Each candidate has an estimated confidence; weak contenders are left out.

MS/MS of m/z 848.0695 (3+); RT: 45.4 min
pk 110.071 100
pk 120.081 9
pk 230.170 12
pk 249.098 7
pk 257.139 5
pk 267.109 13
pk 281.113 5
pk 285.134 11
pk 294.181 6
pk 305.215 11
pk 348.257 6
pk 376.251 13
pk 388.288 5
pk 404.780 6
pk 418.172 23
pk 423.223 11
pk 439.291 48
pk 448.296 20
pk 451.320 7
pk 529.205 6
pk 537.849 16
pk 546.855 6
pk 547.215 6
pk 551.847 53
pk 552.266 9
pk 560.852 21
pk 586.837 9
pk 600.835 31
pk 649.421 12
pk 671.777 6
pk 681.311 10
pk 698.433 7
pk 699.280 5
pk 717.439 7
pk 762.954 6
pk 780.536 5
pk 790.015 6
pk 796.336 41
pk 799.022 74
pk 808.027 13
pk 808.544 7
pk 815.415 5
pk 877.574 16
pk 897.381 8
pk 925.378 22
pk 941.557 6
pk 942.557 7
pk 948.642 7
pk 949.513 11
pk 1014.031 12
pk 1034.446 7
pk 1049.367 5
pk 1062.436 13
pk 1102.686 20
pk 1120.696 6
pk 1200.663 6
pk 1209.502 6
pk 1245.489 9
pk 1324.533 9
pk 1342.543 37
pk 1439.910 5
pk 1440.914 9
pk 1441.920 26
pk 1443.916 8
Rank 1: [+304.2071]-AK[+304.2071]S[+79.9663]PQPPVEEEDEHFD (prob. 0.99)
Mods: a TMTpro tag on the N-terminus, a TMTpro tag on K2 and phosphorylation on S3; Elemental formula: C96[13C]14H167N22[15N]4O40P; Monoisotopic mass: 2541.1922 Da; Share of listed intensity explained: 58%; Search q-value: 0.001; Protein match: Heterogeneous nuclear ribonucleoprotein U (HNRNPU, Q00839); Residues: 269-284; Cleavage: one end was not made by the enzyme; Residues whose order the peaks leave open: S3-Q5, P7-V8, E9-D12, F15-D16
Peak assignments: 281.113 [y2], 418.172 [y3], 547.215 [y4], 1049.367 [y8], 1245.489 [y10], 1342.543 [y11], 671.777 [y11²⁺], 376.251 [b1], 404.780 [b2²⁺], 1200.663 [b5], 600.835 [b5²⁺], 529.205 [y4-H2O], 1324.533 [y11-H2O], 877.574 [b3-H3PO4], 439.291 [b3-H3PO4²⁺], 1102.686 [b5-H3PO4], 551.847 [b5-H3PO4²⁺], 698.433 [b8-H3PO4²⁺], 762.954 [b9-H3PO4²⁺], 949.513 [b12-H3PO4²⁺], 1014.031 [b13-H3PO4²⁺], 348.257 [a1], 815.415 [precursor-H3PO4³⁺], 249.098 [EH-H2O internal], 257.139 [HF-CO internal], 267.109 [EH internal], 285.134 [HF internal], 294.181 [PPV internal], 423.223 [PPVE internal], 552.266 [PPVEE internal], 681.311 [PPVEEE internal], 699.280 [PVEEED internal], 110.071 [imm(H)], 120.081 [imm(F)], 305.215 [whole tag]

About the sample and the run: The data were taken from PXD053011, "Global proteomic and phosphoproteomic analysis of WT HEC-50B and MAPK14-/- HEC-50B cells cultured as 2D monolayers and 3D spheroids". The biological material was derived from Homo sapiens. CSK lysis, reduction/alkylation, LysC/trypsin digestion, TMTpro 16plex labelling, pooling, high pH reversed-phase fractionation, Fe-NTA phosphopeptide enrichment; nanoLC on Aurora C18, 100 min gradient, Orbitrap Exploris 480 turboTMTpro, HCD. Sample conditions: strain: HEC-50B; material: cells; time: 12 days culture; extract: phosphopeptides (Fe-NTA enrichment); mixed conditions: wild type and MAPK14 knockout, 2D monolayer and 3D spheroid; fraction: 2. Proteins were cut into peptides with trypsin. Instrument used: Orbitrap Exploris 480. Fragmentation used: HCD.